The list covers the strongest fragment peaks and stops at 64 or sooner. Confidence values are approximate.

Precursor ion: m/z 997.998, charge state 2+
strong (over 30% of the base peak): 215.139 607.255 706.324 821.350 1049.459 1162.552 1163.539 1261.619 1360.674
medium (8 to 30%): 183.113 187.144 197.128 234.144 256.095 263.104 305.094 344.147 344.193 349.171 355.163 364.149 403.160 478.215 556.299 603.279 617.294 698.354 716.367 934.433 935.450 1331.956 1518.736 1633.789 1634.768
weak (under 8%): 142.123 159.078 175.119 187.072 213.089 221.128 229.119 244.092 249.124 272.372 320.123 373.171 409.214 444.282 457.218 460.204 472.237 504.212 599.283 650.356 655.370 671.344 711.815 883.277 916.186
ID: LTFDGTVVIDLDVEEDSK [confident, 99%]
Explained intensity: 69%
Backbone bonds with an ion: 14 of 17
Protein match: Aminopeptidase (SMACR_00380, A0A8S8ZP02)
Precursor neutral mass: 1993.981 Da
Peak annotations:
ion	m/z
internal GT	159.08
a2	187.14
b2-18	197.13
b2	215.14
internal TF-28	221.13
internal ID	229.12
y2	234.14
internal TF	249.12
internal FD	263.10
internal FDG	320.12
internal DLD	344.15
b3-18	344.19
y3	349.17
internal TFD	364.15
internal DGTV	373.17
y4-18	460.20
y4	478.22
y5	607.26
b6-18	617.29
y6	706.32
b7-18	716.37
y7	821.35
y8	934.43
y9	1049.46
y10	1162.55
y11	1261.62
y12	1360.67
y14	1518.74
y15	1633.79

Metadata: Sample origin: Sordaria macrospora. The study compares the proteomes of wild-type Sordaria macrospora sexual spores (ascospores) and vegetative mycelium to understand spore stress resistance. Three biological replicates per stage were analysed by label-free quantitative LC-MS after gel fractionation of each sample. The sample: genotype: wild type; medium: SWG medium. Enzyme: trypsin. Setup: Q Exactive HF, HCD.